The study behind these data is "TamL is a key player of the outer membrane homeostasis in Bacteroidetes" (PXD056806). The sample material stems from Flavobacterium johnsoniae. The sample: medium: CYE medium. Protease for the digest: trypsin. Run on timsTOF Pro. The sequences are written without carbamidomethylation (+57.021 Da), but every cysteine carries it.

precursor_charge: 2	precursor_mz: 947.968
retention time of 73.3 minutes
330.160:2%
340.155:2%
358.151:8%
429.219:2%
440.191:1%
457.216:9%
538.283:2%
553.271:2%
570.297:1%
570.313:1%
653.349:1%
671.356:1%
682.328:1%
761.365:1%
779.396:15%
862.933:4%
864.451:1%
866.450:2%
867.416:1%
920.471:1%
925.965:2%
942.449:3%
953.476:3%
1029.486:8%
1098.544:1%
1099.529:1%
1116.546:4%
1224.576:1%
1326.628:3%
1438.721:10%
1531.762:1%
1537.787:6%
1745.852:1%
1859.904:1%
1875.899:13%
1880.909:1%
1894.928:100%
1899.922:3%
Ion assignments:
330.160  a(3)
358.151  b(3)
440.191  b(4)-NH3
457.216  b(4)
538.283  y(4)
553.271  b(5)-NH3
570.297  b(5)
653.349  b(6)
682.328  y(6)
779.396  y(7)
866.450  b(8)
942.449  y(8)
953.476  b(9)
1029.486  y(9)
1098.544  b(10)-H2O
1099.529  b(10)-NH3
1116.546  b(10)
1224.576  y(11)-H2O
1438.721  y(13)
1537.787  y(14)
1894.928  p
Best candidate: GNWVLT[Dehydrated]NVSYPGSDYIK
Assignment confidence: 0.35
Next best: something unlisted [0.65]
Observed mass: 1893.921 Da